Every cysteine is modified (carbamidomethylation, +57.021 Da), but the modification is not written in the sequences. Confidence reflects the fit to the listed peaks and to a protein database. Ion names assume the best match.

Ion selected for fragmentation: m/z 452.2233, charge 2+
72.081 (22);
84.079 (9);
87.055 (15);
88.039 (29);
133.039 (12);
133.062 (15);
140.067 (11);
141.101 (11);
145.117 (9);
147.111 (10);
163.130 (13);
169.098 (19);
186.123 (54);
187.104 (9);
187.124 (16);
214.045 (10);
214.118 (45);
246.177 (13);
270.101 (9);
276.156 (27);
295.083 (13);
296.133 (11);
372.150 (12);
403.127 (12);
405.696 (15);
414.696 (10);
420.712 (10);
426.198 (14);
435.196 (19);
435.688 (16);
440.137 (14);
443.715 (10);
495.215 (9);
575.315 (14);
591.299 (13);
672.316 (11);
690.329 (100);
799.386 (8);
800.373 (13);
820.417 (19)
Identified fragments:
690.329	y6
186.123	a2
214.118	b2
88.039	D immonium
276.156	y2
72.081	V immonium
187.124	a2+i
87.055	a1
575.315	y5
672.316	y6-H2O
147.111	y1
443.715	parent-NH3^2
Hits:
1) NVDEAVEK, 90%
Molecular formula: C37H62N10O16; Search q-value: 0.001

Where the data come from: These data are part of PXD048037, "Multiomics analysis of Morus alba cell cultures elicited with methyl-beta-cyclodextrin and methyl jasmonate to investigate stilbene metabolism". The sample derives from Morus alba. Recorded for this sample: material: suspension culture cells; extract: total protein, phenol extraction, tryptic digest. Proteolysis: trypsin. How were the spectra acquired? On 6550 iFunnel Q-TOF LC/MS, using CID.